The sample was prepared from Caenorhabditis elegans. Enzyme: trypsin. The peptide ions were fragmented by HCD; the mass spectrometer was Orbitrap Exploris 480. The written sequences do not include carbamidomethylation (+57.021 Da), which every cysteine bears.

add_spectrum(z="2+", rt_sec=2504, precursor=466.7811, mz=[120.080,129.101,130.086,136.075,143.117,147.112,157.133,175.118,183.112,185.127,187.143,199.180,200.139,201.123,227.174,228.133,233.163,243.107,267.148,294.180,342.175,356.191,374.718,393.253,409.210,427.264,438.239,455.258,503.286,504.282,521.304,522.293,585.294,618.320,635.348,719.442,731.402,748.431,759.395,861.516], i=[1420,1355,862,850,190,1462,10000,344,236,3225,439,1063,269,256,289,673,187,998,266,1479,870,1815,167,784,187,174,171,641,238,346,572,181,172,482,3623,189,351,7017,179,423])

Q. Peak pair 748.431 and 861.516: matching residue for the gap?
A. The residue matching the gap of 113.085 is leucine or isoleucine (L/I), residue mass 113.084.

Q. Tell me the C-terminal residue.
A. Lysine, written K.

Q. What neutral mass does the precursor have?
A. 931.548 Da [(m/z − 1.00728) × 2].

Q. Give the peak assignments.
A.
y1 +K	147.112
y2 +F	294.180
y4 +QV	521.304
y5 +N	635.348
y6 +L	748.431
y6²⁺	374.718
y7 +L	861.516
b2 +AL	185.127
y1-H2O	129.101
y1-NH3	130.086
y4-NH3	504.282
y5-NH3	618.320
y6-NH3	731.402
a2	157.133
internal-LL-CO	199.180
internal-LN-CO	200.139
internal-LL	227.174
internal-LN	228.133
internal-NQ	243.107
internal-NQV	342.175
internal-LNQ	356.191
internal-LNQV	455.258
F immonium	120.080

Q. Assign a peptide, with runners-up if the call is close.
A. ALLNQVFK (near certain, 99%)

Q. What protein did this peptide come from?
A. Pleiotropic regulator 1 (plrg-1, G5EEL2), residues 31 to 38.

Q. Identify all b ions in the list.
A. b2.

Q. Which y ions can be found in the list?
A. y1, y2, y4, y5, y6 and y7.